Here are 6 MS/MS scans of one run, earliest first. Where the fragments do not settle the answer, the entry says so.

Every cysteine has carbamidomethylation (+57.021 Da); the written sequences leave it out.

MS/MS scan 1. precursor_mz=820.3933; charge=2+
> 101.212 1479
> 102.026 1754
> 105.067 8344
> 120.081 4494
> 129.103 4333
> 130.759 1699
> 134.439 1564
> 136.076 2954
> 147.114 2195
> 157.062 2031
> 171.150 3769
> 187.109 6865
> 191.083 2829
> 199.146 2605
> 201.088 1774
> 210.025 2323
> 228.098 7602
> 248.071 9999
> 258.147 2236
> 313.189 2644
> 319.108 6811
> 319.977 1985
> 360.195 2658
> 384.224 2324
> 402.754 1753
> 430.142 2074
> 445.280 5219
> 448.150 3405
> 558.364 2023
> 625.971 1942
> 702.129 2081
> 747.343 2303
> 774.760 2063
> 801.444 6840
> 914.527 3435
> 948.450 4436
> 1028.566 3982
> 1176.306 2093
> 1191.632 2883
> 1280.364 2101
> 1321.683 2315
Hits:
#1 SCAEYNINELGLQK at M+1 - confident
PTMs: only the fixed ones
Elemental formula: C69H111N19O25S
Matched intensity: 42%
Observed mass: 1638.772 Da (M+1 peak)
Stretches of unproven order: S1-C2, N8-E9, G11-Q13
Peaks accounted for: 248.071 [b(2)]; 801.444 [y(7)]; 319.108 [b(3)]; 445.280 [y(4)]; 129.103 [y(1)-H2O]; 1028.566 [y(9)]; 914.527 [y(8)]; 448.150 [b(4)]; 136.076 [imm. Y]; 1191.632 [y(10)]; 258.147 [y(2)-NH3]; 147.114 [y(1)]; 430.142 [b(4)-H2O]; 558.364 [y(5)]

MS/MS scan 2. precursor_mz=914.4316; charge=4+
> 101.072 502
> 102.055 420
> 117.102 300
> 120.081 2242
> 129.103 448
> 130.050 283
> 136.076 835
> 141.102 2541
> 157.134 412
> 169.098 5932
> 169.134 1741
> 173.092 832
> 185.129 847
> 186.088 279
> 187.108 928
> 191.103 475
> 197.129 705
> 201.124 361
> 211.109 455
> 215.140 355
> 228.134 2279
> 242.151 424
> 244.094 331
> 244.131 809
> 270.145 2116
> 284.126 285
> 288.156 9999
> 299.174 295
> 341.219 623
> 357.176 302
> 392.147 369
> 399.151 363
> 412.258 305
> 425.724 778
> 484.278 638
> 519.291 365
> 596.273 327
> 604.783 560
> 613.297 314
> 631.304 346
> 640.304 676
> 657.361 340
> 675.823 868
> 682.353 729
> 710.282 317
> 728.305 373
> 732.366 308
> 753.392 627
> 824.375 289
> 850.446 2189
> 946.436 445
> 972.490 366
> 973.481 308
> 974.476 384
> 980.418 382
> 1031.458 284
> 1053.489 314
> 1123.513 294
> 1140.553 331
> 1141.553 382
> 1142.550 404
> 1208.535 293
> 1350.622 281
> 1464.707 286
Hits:
#1 VQLADKYM[Oxidation]NEAALGDANADAIAQGNFFEDAPVPAT at M+1 - leaning
#2 VQLADKYM[Oxidation]NEAALGDAN[Deamidated]ADAIAQGNFFEDAPVPAT - doubtful
#3 VQLADKYM[Oxidation]NEAALGDANADAIAQGN[Deamidated]FFEDAPVPAT - doubtful
Organism: Marchantia polymorpha
Observed mass: 3653.697 Da (M+1 peak)
Peaks accounted for (first sequence): 288.156 [y(3)]; 169.098 [int. AP]; 141.102 [int. AP-CO]; 228.134 [b(2)]; 120.081 [imm. F]; 270.145 [y(3)-H2O]; 169.134 [int. PV-CO]; 675.823 [b(12)++]; 185.129 [int. LA]; 136.076 [imm. Y]; 173.092 [y(2)-H2O]; 244.131 [int. DK]; 197.129 [int. PV]; 640.304 [b(11)++]; 484.278 [y(5)]; 341.219 [b(3)]; 604.783 [b(10)++]; 101.072 [imm. Q]; 191.103 [y(2)]; 211.109 [b(2)-NH3]; 242.151 [int. QL]; 102.055 [y(1)-H2O]; 157.134 [int. LA-CO]; 392.147 [int. FED]; 631.304 [b(11)-H2O++]; 244.094 [int. NE]; 596.273 [b(10)-NH3++]; 732.366 [b(13)++]; 412.258 [b(4)]; 357.176 [int. ALGD]; 284.126 [int. DAP]; 186.088 [int. AN]

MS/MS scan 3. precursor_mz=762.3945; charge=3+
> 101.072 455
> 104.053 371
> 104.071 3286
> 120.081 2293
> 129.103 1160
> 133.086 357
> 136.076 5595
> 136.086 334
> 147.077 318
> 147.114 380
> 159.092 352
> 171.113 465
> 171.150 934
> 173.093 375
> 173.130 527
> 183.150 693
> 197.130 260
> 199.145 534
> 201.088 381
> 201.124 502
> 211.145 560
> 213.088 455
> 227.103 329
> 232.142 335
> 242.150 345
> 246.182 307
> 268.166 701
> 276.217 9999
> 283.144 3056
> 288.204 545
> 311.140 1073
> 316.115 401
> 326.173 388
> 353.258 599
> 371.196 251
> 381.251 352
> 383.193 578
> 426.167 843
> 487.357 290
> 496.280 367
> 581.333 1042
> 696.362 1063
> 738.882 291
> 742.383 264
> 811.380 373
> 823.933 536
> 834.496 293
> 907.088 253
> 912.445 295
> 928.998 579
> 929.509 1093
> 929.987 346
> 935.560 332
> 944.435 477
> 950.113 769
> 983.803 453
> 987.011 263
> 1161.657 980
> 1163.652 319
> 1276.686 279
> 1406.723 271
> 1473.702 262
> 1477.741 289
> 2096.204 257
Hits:
#1 YFDPLGLAEDPETFAELKVK at M+3 - confident
PTMs: none
Elemental formula: C107H160N22O33
Matched intensity: 42%
Observed mass: 2284.162 Da (M+3 peak)
Stretches of unproven order: Y1-F2, P4-L5, G6-L7, A8-E9, P11-E12, F14-E16, L17-K18
Peaks accounted for: 136.076 [imm. Y]; 283.144 [a(2)]; 120.081 [imm. F]; 129.103 [y(1)-H2O]; 311.140 [b(2)]; 581.333 [y(10)++]; 1161.657 [y(10)]; 426.167 [b(3)]; 268.166 [int. PLG]; 928.998 [y(17)++]; 383.193 [int. DPLG]; 823.933 [y(15)++]; 316.115 [int. AED]; 326.173 [int. DPL]; 147.114 [y(1)]; 381.251 [int. PLGL]; 242.150 [int. GLA]; 935.560 [y(8)]; 246.182 [y(2)]; 834.496 [y(7)]; 738.882 [y(13)++]; 487.357 [y(4)]; 1276.686 [y(11)]; 371.196 [int. GLAE]

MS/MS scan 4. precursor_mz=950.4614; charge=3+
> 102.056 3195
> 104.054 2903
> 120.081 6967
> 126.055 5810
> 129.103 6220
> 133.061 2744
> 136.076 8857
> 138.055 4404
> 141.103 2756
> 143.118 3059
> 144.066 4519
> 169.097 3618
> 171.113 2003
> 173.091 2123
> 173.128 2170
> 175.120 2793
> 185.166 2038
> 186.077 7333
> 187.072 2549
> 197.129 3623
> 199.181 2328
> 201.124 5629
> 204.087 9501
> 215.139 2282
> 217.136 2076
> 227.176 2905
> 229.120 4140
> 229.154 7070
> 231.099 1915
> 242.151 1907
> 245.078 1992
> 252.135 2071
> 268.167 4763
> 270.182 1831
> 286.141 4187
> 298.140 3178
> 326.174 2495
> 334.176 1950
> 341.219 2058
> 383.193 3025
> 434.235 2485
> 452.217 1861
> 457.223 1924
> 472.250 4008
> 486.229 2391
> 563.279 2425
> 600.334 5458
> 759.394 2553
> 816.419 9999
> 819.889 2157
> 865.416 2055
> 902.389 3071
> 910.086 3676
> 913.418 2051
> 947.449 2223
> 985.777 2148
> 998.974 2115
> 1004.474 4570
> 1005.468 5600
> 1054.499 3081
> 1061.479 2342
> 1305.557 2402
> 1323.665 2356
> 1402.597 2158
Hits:
#1 DLGMNEELPAVLLM[Oxidation]GGGEGMGPVESTAR at M+3 - fairly confident
PTMs: oxidation on M14
Elemental formula: C118H196N32O43S3
Matched intensity: 26%
Organism: Marchantia polymorpha
Observed mass: 2848.362 Da (M+3 peak)
Stretches of unproven order: D1-L2, M4-L8, P9-E18, P22-V23, S25-A27
Peaks accounted for: 816.419 [y(8)]; 201.124 [a(2)]; 268.167 [int. PAV]; 1004.474 [y(10)]; 286.141 [b(3)]; 229.120 [b(2)]; 102.056 [imm. E]; 902.389 [b(8)]; 383.193 [int. GPVE]; 104.054 [imm. M]; 175.120 [y(1)]; 759.394 [y(7)]; 434.235 [y(4)]; 563.279 [y(5)]; 947.449 [y(9)]

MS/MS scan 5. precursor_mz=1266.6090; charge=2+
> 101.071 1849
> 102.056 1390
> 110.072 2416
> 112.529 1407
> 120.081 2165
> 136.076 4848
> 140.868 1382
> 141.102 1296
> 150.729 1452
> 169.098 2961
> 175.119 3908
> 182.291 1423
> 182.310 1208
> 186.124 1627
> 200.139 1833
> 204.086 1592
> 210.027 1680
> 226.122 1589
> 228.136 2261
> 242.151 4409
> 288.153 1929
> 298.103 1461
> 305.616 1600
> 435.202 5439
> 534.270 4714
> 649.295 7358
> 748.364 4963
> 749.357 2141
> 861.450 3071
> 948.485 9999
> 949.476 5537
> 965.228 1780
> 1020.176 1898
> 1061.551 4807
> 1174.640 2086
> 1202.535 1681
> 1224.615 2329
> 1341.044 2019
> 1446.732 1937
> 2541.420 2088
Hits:
#1 LQADENDNANNSALLSLVDVMER at M+1 - fairly confident
PTMs: none
Elemental formula: C103H171N31O41S
Matched intensity: 48%
Observed mass: 2531.203 Da (M+1 peak)
Stretches of unproven order: L1-Q2, A3-A13, M21-E22
Peaks accounted for: 948.485 [y(8)]; 649.295 [y(5)]; 435.202 [y(3)]; 748.364 [y(6)]; 1061.551 [y(9)]; 534.270 [y(4)]; 242.151 [b(2)]; 175.119 [y(1)]; 861.450 [y(7)]; 1174.640 [y(10)]; 101.071 [imm. Q]; 102.056 [imm. E]

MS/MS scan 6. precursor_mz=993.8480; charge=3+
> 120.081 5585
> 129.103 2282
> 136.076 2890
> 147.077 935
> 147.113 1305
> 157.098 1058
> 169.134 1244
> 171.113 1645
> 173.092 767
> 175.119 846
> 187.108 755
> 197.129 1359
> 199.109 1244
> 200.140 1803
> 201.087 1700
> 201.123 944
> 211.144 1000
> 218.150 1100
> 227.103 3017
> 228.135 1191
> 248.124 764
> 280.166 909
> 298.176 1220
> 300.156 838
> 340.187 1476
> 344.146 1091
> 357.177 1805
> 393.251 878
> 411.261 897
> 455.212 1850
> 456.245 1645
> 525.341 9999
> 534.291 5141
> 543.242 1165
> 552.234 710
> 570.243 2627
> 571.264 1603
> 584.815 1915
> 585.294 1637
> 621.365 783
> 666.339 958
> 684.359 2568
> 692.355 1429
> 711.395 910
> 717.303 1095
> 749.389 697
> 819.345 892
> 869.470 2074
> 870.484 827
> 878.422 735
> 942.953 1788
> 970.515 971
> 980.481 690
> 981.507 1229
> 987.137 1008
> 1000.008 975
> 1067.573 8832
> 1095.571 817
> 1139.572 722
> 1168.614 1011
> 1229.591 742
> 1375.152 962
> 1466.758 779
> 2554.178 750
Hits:
#1 GVAEVDLPVTLPEIDDFTPTGTGEPPLAK at M+1 - confident
PTMs: none
Elemental formula: C134H212N30O46
Matched intensity: 78%
Observed mass: 2978.522 Da (M+1 peak)
Stretches of unproven order: G1-V2, P8-T10, P12-F17, G21-T22, G23-E24, P25-L27
Peaks accounted for: 525.341 [y(5)]; 1067.573 [y(11)]; 120.081 [imm. F]; 534.291 [y(11)++]; 227.103 [int. PE]; 570.243 [int. PEIDD]; 684.359 [b(7)]; 129.103 [a(2)]; 869.470 [y(9)]; 584.815 [y(12)++]; 455.212 [int. PEID]; 357.177 [b(4)]; 200.140 [a(3)]; 942.953 [y(18)++]; 201.087 [int. AE]; 171.113 [int. VA]; 456.245 [b(5)]; 571.264 [b(6)]; 340.187 [int. LPE]; 197.129 [int. PV]; 147.113 [y(1)]; 169.134 [int. PV-CO]; 199.109 [int. TP]; 981.507 [b(10)]; 298.176 [int. PVT]; 228.135 [b(3)]; 543.242 [int. PTGTGE]; 218.150 [y(2)]; 344.146 [int. EVD]; 157.098 [b(2)]; 1168.614 [y(12)]; 211.144 [int. LP]; 970.515 [y(10)]; 666.339 [b(7)-H2O]; 201.123 [y(2)-NH3]; 711.395 [y(7)]; 280.166 [int. PVT-H2O]; 411.261 [y(4)-NH3]; 300.156 [int. VAE]; 173.092 [int. AE-CO]; 1139.572 [y(22)-NH3++]

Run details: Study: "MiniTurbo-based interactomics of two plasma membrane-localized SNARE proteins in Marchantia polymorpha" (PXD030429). The sample material stems from Marchantia polymorpha. Cleavage enzyme: trypsin. MS/MS on Q Exactive, fragmentation by HCD.